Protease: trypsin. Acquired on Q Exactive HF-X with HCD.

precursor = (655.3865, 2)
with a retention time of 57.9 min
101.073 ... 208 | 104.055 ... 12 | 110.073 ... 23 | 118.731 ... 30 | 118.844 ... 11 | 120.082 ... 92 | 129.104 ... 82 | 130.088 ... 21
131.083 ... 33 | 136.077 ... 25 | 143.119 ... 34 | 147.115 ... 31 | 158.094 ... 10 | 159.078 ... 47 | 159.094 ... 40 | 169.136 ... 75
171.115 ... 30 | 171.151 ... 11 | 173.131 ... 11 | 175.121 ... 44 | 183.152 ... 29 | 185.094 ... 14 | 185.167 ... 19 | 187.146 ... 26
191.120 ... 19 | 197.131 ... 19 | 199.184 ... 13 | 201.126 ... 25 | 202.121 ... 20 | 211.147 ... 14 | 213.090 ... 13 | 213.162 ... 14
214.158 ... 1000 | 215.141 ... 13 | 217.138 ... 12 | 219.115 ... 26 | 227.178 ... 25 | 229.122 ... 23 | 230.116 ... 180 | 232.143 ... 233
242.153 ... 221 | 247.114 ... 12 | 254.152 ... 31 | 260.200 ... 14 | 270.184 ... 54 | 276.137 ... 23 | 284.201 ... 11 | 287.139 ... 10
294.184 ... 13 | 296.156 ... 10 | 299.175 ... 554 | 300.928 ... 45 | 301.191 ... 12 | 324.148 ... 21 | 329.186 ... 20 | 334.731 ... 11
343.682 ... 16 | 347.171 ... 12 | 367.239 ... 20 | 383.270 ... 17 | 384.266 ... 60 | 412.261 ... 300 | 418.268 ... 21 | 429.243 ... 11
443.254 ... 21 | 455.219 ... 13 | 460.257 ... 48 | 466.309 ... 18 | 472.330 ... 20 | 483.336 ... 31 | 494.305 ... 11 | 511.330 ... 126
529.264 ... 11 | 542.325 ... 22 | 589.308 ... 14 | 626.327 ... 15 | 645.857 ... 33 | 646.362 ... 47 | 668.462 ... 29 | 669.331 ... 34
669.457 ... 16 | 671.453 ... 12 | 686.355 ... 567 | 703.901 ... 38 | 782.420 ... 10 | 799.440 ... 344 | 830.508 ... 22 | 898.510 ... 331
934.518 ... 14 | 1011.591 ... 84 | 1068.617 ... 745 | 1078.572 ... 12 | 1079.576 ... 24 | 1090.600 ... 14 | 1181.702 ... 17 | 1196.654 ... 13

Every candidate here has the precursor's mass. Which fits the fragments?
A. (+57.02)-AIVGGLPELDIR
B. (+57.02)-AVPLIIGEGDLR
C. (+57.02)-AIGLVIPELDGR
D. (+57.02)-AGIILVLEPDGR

C fits best. b and y ions matched in the spectrum: 4 for A, 3 for B, 15 for C and 10 for D.

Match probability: 0.90
Matched peaks: [(175.121, "y1"), (232.143, "y2"), (347.171, "y3"), (460.257, "y4"), (686.355, "y6"), (343.682, "y6++"), (799.440, "y7"), (898.510, "y8"), (1011.591, "y9"), (1068.617, "y10"), (1181.702, "y11"), (242.153, "b2"), (299.175, "b3"), (412.261, "b4"), (511.330, "b5"), (158.094, "y1-NH3"), (669.331, "y6-NH3"), (782.420, "y7-NH3"), (101.073, "a1"), (214.158, "a2"), (384.266, "a4"), (483.336, "a5"), (143.119, "internal IG-CO"), (171.115, "internal IG"), (183.152, "internal IP-CO"), (185.167, "internal LV-CO"), (201.126, "internal LD-CO"), (211.147, "internal IP"), (213.162, "internal LV"), (229.122, "internal LD"), (270.184, "internal GLV"), (284.201, "internal IGL"), (383.270, "internal IGLV"), (455.219, "internal PELD")]